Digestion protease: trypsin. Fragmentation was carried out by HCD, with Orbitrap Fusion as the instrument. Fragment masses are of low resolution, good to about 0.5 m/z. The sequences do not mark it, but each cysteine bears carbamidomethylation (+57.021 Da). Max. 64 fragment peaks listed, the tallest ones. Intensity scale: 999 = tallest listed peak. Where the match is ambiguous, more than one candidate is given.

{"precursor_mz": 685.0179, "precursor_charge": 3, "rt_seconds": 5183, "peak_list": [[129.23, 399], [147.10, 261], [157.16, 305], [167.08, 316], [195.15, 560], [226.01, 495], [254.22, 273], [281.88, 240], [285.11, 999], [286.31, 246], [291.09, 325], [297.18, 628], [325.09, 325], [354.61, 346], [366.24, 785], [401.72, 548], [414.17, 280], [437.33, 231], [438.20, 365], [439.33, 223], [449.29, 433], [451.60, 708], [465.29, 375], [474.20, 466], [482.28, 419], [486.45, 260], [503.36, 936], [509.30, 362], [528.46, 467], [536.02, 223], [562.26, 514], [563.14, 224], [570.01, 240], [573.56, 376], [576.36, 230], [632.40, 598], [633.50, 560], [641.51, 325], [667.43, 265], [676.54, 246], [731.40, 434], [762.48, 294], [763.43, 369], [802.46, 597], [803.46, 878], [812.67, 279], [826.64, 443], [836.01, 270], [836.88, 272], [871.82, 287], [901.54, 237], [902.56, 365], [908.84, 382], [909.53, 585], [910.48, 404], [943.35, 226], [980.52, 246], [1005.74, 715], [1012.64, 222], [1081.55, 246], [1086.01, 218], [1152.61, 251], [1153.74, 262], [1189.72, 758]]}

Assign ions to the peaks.
* 147.10 = y(1)
* 291.09 = y(3)
* 449.29 = y(5)
* 562.26 = y(6)
* 281.88 = y(6)^2+
* 762.48 = y(8)
* 909.53 = y(9)
* 980.52 = y(10)
* 1081.55 = y(11)
* 1152.61 = y(12)
* 195.15 = b(2)
* 632.40 = b(7)
* 731.40 = b(8)
* 366.24 = b(8)^2+
* 802.46 = b(9)
* 401.72 = b(9)^2+
* 901.54 = b(10)
* 167.08 = a(2)
* 563.14 = y(6) isotope

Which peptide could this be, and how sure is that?
1) GHPDPGAVAVATAFEALASGSK	almost certain

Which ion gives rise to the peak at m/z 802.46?
For m/z 802.46, the assignment is b(9): the first 9 residues (GHPDPGAVA), charge 1+.